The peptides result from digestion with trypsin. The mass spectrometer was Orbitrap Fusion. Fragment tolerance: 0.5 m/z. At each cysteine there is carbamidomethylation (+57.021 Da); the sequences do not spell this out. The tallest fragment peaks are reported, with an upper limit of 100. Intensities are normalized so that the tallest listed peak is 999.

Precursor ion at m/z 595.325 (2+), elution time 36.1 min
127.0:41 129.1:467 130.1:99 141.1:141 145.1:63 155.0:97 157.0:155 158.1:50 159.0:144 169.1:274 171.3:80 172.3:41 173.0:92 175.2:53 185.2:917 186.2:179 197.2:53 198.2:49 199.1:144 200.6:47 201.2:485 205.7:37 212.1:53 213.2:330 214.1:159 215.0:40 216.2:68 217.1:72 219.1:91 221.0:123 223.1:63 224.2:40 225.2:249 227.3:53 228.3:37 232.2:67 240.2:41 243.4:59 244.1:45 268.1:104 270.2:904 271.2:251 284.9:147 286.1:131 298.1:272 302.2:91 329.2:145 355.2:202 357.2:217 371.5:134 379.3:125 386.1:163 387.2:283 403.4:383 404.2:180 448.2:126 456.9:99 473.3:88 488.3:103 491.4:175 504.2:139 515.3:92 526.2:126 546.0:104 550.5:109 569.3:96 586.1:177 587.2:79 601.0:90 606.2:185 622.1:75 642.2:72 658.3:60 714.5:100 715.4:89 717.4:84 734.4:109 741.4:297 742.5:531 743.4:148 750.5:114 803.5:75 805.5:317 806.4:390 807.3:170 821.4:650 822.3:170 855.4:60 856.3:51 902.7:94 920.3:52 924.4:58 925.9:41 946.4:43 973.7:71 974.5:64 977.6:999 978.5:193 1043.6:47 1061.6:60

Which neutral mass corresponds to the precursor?
In daltons, 1188.635, from (m/z − 1.00728) × 2.

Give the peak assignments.
* 404.2 = y4
* 491.4 = y5
* 606.2 = y6
* 734.4 = y7
* 821.4 = y8
* 977.6 = y10
* 546.0 = y11^2+
* 213.2 = b2
* 270.2 = b3
* 1043.6 = b11
* 129.1 = y1-H2O
* 803.5 = y8-H2O
* 855.4 = b9-H2O
* 185.2 = a2
* 822.3 = y8 isotope
* 978.5 = y10 isotope

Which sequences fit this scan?
  VLGVSQDSSGLK, probability 99%

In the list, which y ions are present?
y4, y5, y6, y7, y8, y10 and y11.

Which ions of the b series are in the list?
b2, b3 and b11.

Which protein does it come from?
FAD dependent oxidoreductase (MSMEI_0621, I7FWQ6), residues 219 to 230.

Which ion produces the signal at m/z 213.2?
The ion observed at m/z 213.2 is b2. It represents the first 2 residues (VL), charge 1+.